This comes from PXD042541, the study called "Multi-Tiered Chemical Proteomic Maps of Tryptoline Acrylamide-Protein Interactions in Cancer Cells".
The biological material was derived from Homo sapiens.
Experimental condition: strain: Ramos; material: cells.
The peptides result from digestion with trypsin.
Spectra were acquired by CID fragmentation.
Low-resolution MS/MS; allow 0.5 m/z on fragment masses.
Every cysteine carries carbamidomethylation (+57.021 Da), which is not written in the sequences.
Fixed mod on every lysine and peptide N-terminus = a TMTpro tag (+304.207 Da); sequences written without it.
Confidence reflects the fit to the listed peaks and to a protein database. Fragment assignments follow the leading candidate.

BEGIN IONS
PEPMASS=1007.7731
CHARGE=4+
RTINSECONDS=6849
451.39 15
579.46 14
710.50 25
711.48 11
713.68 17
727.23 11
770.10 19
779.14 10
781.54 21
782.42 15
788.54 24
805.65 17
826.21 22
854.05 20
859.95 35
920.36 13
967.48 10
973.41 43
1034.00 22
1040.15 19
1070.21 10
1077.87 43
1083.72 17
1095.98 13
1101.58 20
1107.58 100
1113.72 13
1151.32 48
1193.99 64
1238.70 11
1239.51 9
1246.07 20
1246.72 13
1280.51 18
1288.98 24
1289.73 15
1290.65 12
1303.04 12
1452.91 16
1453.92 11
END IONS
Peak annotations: y1+ (451.39); y2+ (579.46); y3+ (710.50); y4+ (781.54); y10+ (1452.91); y10++ (727.23); y17++ (1095.98); y20++ (1246.07); b9++ (713.68); b10++ (770.10); b11++ (805.65); b13++ (920.36); b20++ (1288.98); y3+ M+1 (711.48); y10+ M+1 (1453.92)
Suggested sequence: QQIEELENHLATQANNSHITPQDLSMAMQK [highly likely, 90%]
Formula: C158[13C]14H281N45[15N]4O57S2
Theoretical neutral mass: 4027.0388 Da
Error: +6.1 ppm
Bond coverage: 9 of 29
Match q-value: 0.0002
Protein match: Nucleoporin p58/p45 (NUP58, Q9BVL2)
Neutral mass: 4027.063 Da
Order taken from the database: Q1-H9, T12-Q13, A14-T20, P21-M26